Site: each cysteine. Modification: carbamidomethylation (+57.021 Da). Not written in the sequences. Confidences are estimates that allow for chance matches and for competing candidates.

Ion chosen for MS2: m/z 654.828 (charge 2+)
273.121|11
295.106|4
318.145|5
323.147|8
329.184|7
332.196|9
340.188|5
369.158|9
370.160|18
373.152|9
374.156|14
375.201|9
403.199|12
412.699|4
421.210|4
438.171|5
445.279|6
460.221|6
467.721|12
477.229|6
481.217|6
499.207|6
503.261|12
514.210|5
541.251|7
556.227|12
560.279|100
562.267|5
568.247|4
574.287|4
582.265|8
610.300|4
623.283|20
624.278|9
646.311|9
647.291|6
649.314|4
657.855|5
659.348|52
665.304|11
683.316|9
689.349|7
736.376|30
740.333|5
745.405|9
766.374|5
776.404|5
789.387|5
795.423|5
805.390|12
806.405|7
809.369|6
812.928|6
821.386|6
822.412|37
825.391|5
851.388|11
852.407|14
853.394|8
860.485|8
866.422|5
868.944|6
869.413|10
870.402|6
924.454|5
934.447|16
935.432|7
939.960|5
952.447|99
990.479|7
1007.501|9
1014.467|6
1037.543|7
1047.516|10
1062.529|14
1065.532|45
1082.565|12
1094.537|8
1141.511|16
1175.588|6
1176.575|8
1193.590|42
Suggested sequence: KAEMYLSELQP
Confidence in the match: confident, 99%
Lower-ranked matches: nothing close
Molecular formula: C58H93N13O19S; Theoretical neutral mass: 1307.6431 Da; Intensity explained: 36%; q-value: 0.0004; Source protein: FHA domain/tetratricopeptide repeat protein (MXAN_2520, Q1D9D4); Protein positions: 694-704; Species: Myxococcus xanthus; Neutral mass: 1307.641 Da; Order taken from the database: K1-E3, S7-E8
Matched peaks:
- 329.184: b3
- 340.188: y3-NH3
- 403.199: b7-H2O(2+)
- 460.221: b4
- 467.721: b8-H2O(2+)
- 623.283: b5
- 646.311: precursor-NH3(2+)
- 736.376: b6
- 805.390: b7-H2O
- 924.454: a8
- 934.447: b8-H2O
- 935.432: b8-NH3
- 952.447: b8
- 1037.543: a9
- 1047.516: b9-H2O
- 1065.532: b9
- 1175.588: b10-H2O
- 1176.575: b10-NH3
- 1193.590: b10
Probably mixed in: NAHSATTWSGQYVGGAEAR [z=3] - b3 323.147, y3 375.201, b5 481.217, y5 503.261, y6 560.279, b6 582.265, y7 659.348, b7 683.316, y8 822.412, b11 1141.511

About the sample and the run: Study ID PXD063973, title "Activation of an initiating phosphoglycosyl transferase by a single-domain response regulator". Species of origin: Myxococcus xanthus DK 1622. For digestion, trypsin was used. For these measurements the instrument was Orbitrap Exploris 480 and fragmentation was done by HCD.